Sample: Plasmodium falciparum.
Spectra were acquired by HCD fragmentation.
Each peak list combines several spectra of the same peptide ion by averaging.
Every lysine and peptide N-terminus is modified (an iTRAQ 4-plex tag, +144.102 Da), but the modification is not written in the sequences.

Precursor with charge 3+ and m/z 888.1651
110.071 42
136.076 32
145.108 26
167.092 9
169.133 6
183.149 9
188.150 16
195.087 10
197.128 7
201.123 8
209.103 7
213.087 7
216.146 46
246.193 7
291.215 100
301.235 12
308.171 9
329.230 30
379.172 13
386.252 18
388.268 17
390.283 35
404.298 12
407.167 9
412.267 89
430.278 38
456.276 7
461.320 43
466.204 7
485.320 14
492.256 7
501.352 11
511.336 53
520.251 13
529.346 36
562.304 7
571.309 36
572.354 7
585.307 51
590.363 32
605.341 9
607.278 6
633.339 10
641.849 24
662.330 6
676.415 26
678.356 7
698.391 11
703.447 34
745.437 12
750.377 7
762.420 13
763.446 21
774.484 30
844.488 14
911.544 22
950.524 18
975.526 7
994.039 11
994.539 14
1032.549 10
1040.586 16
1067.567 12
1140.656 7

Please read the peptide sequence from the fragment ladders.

Since the precursor at m/z 888.1651 has charge 3+, its neutral mass is 2661.473 Da.

y ions in order from the C-terminus, measured from water plus a proton (19.018):
y1 291.215: +272.197 = K(+144.10)
y2 390.283: +99.068 = V
y3 461.320: +71.037 = A
y4 590.363: +129.043 = E
y5 703.447: +113.084 = L/I
y6 774.484: +71.037 = A
y7 911.544: +137.060 = H
y8 1040.586: +129.042 = E
Subtracting the last y ion from MH+: 1621.89 = a gap, left open

b ladder from the N-terminus, baseline proton = 1.007:
b1 216.146: +215.139 = A with the terminal +144.10
b2 329.230: +113.084 = L/I
b3 430.278: +101.048 = T
b4 529.346: +99.068 = V
b5 676.415: +147.069 = F
b6 763.446: +87.031 = S
b8 975.526: +212.080 = a mass that would fit D + P
b9 1032.549: +57.023 = G

Joining the ladders at b 1032.549 and y 1040.586: 590.35 = a gap, left open

The steps fix ALTVFS[gap 212.080]G[gap 590.35]EHALEAVK, where a mass stands for residues that they leave open. L stands for leucine or isoleucine, which have the same mass.

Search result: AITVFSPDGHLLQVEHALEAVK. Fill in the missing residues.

PD weighs 212.080, for the gap of 212.080.
HLLQV weighs 590.354, for the gap of 590.35.
The whole peptide comes to 2661.473 Da, against 2661.473 measured.

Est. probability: 99%
Peaks accounted for: y1 291.215, b3-H2O 412.267, b4-H2O 511.336, b10^2+ 585.307, b1 216.146, y3 461.320, immonium H 110.071, b3 430.278, b4 529.346, y2 390.283, y5 703.447, y4 590.363, y6 774.484, b2 329.230, tag ion 145.108, b5 676.415, b11^2+ 641.849, y7 911.544, b6 763.446, y16^2+ 950.524, a1 188.150, y8 1040.586, y17^2+ isotope 994.539, y14^2+ 844.488, int(PDGHL) 520.251, b13^2+ 762.420, b6-H2O 745.437, y18^2+ 1067.567, a2 301.235, b12^2+ 698.391, a4 501.352, y17^2+ 994.039, b9 1032.549, int(GH) 195.087, int(PDGHLL) 633.339, int(PDGH) 407.167, int(GH-CO) 167.092, int(GHL) 308.171, int(TV) 201.123, int(PD) 213.087, b8 975.526, int(HA) 209.103, y7^2+ 456.276, y4-H2O 572.354